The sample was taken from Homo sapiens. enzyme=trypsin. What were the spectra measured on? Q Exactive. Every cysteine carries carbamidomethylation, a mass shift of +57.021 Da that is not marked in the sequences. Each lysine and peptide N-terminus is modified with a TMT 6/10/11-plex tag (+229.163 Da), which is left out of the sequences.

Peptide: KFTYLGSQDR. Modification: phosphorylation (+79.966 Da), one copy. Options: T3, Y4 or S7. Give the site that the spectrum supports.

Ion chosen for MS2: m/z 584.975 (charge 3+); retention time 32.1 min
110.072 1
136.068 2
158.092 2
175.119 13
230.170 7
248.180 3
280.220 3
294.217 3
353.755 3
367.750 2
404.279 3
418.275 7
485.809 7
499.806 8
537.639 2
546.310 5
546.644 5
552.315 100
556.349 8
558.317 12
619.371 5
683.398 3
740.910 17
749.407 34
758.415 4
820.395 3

The modification is located at S7, i.e. KFTYLGS(ph)QDR. The site that agrees with b4++ at 499.806 and b5++ at 556.349 is S7 and not Y4. There is a fit between b3++ at 418.275, b4++ at 499.806 and b5++ at 556.349 and S7, and none between b3++ at 418.275, b4++ at 499.806 and b5++ at 556.349 and T3.

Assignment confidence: 99%
Assignments: 175.119 y1; 294.217 b1++; 367.750 b2++; 418.275 b3++; 499.806 b4++; 556.349 b5++; 158.092 y1-NH3; 820.395 y7-H3PO4; 619.371 b7-H3PO4++; 683.398 b8-H3PO4++; 740.910 b9-H3PO4++; 552.315 p-H3PO4+++; 230.170 cleaved tag